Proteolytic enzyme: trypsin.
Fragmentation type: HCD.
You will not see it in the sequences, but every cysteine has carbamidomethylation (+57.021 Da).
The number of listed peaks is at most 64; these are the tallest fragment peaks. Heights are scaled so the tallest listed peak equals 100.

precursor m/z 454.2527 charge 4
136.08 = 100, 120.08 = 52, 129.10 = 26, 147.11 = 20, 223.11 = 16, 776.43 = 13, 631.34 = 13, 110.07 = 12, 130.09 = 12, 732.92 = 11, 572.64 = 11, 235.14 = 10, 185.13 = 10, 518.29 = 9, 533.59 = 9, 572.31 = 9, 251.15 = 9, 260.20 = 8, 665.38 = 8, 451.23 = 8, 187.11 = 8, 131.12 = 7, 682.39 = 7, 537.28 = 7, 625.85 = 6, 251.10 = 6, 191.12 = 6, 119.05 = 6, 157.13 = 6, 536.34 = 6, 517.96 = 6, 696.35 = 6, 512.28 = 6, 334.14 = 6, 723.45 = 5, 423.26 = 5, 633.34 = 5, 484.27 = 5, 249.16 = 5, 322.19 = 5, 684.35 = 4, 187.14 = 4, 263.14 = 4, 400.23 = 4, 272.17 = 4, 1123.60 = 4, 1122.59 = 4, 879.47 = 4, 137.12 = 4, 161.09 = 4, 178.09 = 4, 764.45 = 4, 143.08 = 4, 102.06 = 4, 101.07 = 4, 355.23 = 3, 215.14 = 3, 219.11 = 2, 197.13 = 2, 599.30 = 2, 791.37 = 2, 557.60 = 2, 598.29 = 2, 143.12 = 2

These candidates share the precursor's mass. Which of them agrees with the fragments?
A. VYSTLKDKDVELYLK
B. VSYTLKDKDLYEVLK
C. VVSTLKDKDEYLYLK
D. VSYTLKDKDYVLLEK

Answer: A

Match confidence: secure, 99%
Marked peaks: imm Y at 136.08, y1-H2O at 129.10, y1 at 147.11, internal YS-CO at 223.11, y13²⁺ at 776.43, y1-NH3 at 130.09, y12²⁺ at 732.92, y14³⁺ 13C at 572.64, a2 at 235.14, y13³⁺ 13C at 518.29, y14³⁺ at 572.31, y2 at 260.20, y5 at 665.38, y11²⁺ at 682.39, y10²⁺ at 625.85, internal YS at 251.10, y4 at 536.34, y13³⁺ at 517.96, y3 at 423.26, internal TL-CO at 187.14, b2 at 263.14, y9 13C at 1123.60, y9 at 1122.59, y7 at 879.47, y6 at 764.45, imm E at 102.06, internal TL at 215.14, internal TL-H2O at 197.13